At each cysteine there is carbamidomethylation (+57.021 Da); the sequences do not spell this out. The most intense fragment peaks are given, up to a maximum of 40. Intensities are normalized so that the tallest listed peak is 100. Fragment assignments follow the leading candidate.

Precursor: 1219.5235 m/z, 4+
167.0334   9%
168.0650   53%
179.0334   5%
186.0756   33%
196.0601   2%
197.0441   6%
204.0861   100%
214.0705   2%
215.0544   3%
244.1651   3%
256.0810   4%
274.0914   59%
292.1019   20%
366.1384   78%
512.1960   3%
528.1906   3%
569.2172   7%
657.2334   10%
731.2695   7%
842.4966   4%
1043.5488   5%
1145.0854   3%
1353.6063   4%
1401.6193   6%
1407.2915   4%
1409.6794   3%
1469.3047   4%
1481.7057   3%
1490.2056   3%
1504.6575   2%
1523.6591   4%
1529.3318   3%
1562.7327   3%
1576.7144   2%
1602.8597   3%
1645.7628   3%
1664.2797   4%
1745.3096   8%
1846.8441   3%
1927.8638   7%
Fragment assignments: no assignments
Assignment: unidentified
Observed mass: 4874.065 Da

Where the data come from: Digestion enzyme: trypsin. For these spectra the fragmentation method was HCD.